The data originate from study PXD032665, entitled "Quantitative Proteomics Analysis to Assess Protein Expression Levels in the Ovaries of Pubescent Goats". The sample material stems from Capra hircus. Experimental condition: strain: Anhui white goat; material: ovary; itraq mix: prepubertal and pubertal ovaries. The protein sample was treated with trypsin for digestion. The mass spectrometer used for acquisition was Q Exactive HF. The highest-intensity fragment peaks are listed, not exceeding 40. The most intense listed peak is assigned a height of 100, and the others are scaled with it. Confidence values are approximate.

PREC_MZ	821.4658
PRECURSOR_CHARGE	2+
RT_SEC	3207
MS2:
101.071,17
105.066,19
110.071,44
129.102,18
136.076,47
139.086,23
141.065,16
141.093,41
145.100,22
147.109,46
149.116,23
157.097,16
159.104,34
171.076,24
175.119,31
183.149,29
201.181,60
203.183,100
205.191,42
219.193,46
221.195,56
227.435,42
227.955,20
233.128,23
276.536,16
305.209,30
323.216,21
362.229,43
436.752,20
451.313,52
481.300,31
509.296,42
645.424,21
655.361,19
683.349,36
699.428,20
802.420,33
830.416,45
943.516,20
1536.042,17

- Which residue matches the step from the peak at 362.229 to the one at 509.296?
  Spacing 147.067 -> phenylalanine (F), residue mass 147.068.

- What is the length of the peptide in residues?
  Length: 8 residues.

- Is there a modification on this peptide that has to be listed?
  Yes, record an iTRAQ 8-plex tag on the N-terminus, propionamide on C3 and an iTRAQ 8-plex tag on K8.

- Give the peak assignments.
  451.313 (y1), 699.428 (y3), 362.229 (b1), 509.296 (b2), 683.349 (b3), 830.416 (b4), 943.516 (b5), 481.300 (a2), 655.361 (a3), 802.420 (a4), 305.209 (tag ion)

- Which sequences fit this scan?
  (+304.21)-GFC(+71.04)FITFK(+304.21)
How sure: probable

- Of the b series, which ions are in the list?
  b1, b2, b3, b4 and b5.

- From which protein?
  Heterogeneous nuclear ribonucleoprotein D0 (A0A8C2PE62), residues 286 to 293; number of other genes with the same peptide: 3.

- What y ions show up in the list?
  y1 and y3.

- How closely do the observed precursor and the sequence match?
  By calculation the m/z is 821.4678, which means an error of -2.4 ppm.